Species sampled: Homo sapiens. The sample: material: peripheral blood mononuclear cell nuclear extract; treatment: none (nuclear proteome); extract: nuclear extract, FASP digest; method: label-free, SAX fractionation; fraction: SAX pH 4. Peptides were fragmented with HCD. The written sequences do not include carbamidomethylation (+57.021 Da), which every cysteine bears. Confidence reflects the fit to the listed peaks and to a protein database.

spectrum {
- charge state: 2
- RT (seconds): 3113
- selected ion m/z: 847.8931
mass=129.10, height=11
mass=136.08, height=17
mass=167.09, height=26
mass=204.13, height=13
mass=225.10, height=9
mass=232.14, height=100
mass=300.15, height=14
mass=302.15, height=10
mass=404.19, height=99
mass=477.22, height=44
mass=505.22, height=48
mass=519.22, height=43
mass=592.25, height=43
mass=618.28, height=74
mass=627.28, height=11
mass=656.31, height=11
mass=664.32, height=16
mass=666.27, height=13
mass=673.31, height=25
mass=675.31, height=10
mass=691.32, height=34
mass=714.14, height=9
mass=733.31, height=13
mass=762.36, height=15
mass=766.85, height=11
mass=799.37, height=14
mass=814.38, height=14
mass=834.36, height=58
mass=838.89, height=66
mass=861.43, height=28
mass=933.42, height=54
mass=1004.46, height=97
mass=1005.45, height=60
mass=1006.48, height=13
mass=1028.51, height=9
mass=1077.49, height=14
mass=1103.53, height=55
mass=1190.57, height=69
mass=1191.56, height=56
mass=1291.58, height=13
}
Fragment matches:
232.14 → y2 +GR
404.19 → y4 +GD
519.22 → y5 +N(+0.98)
618.28 → y6 +V
733.31 → y7 +D
834.36 → y8 +T
933.42 → y9 +V
1004.46 → y10 +A
1103.53 → y11 +V
1190.57 → y12 +S
664.32 → y13 2+ +H
505.22 → b4
592.25 → b5 +S
691.32 → b6 +V
762.36 → b7 +A
861.43 → b8 +V
1077.49 → b10 +TD
1291.58 → b12 +VN(+0.98)
673.31 → b6-H2O
477.22 → a4
838.89 → parent-H2O 2+
225.10 → int(HS)
136.08 → immonium Y
Possible sequences:
  YFGHSVAVTDVN(+0.98)GDGR, almost certain
Theoretical neutral mass: 1693.7696 Da; Intensity explained: 77%; Bonds covered: 11 of 15; From protein: Integrin alpha-IIb (ITGA2B, P08514); Residues: 319-334; Organism: Homo sapiens